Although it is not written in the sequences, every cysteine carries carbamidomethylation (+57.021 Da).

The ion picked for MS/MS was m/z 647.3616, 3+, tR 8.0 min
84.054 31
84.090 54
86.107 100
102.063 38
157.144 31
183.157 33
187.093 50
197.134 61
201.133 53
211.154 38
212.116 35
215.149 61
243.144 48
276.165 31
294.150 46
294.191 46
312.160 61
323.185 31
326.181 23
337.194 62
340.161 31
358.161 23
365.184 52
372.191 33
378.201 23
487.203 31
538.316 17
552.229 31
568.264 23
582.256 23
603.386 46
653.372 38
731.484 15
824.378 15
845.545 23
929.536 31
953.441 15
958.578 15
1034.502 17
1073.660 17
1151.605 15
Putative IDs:
- [-17.0265]-QLSALEELDINKPLVFK (99%)
Monoisotopic mass: 1939.0666 Da
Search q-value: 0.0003
Precursor neutral mass: 1939.063 Da
Stretches of unproven order: Q1-S3, A4-L8, P13-L14, F16-K17
Peak annotations:
mz,ion
294.19,y2
197.13,y3^2
603.39,y5
731.48,y6
845.55,y7
958.58,y8
1073.66,y9
312.16,b3
294.15,b3-H2O
365.18,b4-H2O

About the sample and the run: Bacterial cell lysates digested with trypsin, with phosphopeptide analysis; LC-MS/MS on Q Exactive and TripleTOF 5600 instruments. Experimental condition: organism: Helicobacter pylori. Proteins were digested with trypsin.